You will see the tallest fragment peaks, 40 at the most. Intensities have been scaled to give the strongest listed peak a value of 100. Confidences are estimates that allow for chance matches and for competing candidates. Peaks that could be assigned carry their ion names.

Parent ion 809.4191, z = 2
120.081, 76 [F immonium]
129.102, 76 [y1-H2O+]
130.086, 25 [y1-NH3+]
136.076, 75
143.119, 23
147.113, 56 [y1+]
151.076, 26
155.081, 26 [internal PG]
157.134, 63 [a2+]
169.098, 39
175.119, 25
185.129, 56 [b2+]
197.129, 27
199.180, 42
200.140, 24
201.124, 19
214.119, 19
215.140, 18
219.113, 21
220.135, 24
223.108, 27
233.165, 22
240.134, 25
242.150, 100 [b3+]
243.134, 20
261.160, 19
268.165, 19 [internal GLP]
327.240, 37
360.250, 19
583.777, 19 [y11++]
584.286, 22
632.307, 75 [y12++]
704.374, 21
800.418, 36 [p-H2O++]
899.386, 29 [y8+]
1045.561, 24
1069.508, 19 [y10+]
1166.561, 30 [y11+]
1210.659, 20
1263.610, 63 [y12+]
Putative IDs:
1. ALGLPPGIAAC(+57.02)SFSEK	strong, 90%
Mods: carbamidomethylation on C11; Calculated mass: 1616.8232 Da; Precursor error: +0.3 ppm; Backbone bonds with an ion: 7 of 15; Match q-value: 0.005; Measured neutral mass: 1616.824 Da; Order taken from the database: A1-L2, G7-I8, A9-E15

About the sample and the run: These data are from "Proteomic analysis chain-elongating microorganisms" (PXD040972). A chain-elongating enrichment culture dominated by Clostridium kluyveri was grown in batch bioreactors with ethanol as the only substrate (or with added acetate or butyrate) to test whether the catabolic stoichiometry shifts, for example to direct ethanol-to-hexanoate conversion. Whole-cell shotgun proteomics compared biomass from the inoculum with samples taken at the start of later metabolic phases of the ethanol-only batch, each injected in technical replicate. Conditions of this sample: organism: Clostridium kluyveri-dominated enrichment culture; material: cell pellet; medium: mineral medium. The protease used was trypsin. Setup: Q Exactive, HCD.